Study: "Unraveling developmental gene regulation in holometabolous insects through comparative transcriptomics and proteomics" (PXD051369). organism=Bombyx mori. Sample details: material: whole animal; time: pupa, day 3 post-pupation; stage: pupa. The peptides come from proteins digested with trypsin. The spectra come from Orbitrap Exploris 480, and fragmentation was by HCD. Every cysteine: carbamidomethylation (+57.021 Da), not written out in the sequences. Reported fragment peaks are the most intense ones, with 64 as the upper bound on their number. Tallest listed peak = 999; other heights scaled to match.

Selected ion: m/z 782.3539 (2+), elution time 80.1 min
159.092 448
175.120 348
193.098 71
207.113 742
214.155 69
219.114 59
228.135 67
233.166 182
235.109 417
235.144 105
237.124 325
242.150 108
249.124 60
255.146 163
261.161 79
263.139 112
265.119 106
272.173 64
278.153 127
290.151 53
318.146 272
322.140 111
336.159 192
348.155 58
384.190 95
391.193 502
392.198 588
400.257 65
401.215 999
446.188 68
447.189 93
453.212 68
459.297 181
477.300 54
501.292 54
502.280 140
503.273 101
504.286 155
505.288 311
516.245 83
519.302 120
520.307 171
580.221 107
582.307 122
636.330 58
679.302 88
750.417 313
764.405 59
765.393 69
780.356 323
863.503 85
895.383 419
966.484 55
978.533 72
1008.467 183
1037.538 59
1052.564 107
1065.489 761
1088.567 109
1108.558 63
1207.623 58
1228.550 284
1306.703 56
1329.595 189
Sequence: SFTYGLDTYDPER
ID confidence: very strong, 99%
Next best: n/a
Modified residues: none; Elemental formula: C70H98N16O25; Theoretical neutral mass: 1562.6889 Da; Precursor error: +2.8 ppm; Explained intensity: 51%; Cleavages seen: 10 of 12; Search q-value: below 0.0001; Organism: Bombyx mori; Order taken from the database: S1-F2, P11-E12
Fragment ions:
159.092 448 unknown
175.120 348 y1
193.098 71 unknown
207.113 742 a2
214.155 69 unknown
219.114 59 unknown
228.135 67 unknown
233.166 182 unknown
235.109 417 b2
235.144 105 unknown
237.124 325 int(TY-CO)
242.150 108 unknown
249.124 60 int(FT)
255.146 163 unknown
261.161 79 unknown
263.139 112 unknown
265.119 106 int(TY)
272.173 64 unknown
278.153 127 unknown
290.151 53 unknown
318.146 272 b3-H2O
322.140 111 int(TYG)
336.159 192 b3
348.155 58 unknown
384.190 95 y3-NH3
391.193 502 unknown
392.198 588 unknown
400.257 65 unknown
401.215 999 y3
446.188 68 unknown
447.189 93 unknown
453.212 68 unknown
459.297 181 unknown
477.300 54 unknown
501.292 54 unknown
502.280 140 unknown
503.273 101 unknown
504.286 155 unknown
505.288 311 unknown
516.245 83 y4
519.302 120 unknown
520.307 171 unknown
580.221 107 unknown
582.307 122 unknown
636.330 58 unknown
679.302 88 y5
750.417 313 unknown
764.405 59 unknown
765.393 69 unknown
780.356 323 y6
863.503 85 unknown
895.383 419 y7
966.484 55 unknown
978.533 72 unknown
1008.467 183 y8
1037.538 59 unknown
1052.564 107 unknown
1065.489 761 y9
1088.567 109 unknown
1108.558 63 unknown
1207.623 58 unknown
1228.550 284 y10
1306.703 56 unknown
1329.595 189 y11